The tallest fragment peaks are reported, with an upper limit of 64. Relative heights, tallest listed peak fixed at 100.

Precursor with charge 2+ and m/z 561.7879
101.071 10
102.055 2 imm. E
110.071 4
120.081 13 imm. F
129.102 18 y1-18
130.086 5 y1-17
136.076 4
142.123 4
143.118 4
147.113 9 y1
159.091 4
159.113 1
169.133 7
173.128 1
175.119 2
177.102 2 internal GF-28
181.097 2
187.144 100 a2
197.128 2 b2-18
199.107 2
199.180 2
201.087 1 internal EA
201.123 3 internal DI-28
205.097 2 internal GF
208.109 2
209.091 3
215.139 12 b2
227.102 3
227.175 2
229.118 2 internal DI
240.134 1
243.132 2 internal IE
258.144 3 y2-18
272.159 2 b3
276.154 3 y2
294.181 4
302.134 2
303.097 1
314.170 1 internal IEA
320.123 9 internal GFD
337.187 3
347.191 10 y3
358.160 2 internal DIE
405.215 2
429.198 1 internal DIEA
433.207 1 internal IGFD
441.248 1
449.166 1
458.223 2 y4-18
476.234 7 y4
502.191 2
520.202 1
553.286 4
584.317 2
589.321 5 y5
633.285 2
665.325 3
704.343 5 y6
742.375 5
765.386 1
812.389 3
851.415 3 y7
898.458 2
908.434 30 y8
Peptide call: TIGFDIEAEK (99%)
Calculated monoisotopic mass: 1121.5605 Da
Precursor mass error: +0.7 ppm
Share of listed intensity explained: 72%
Bonds covered: 8 of 9
Source protein: T-complex protein 1 subunit theta (CCT8, Q7K3J0)
Protein positions: 478-487
Measured neutral mass: 1121.561 Da
Residues the ladder does not order: T1-I2

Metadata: This sample is of Drosophila melanogaster origin. The digestion used trypsin. Instrument: Q Exactive (fragmentation by HCD).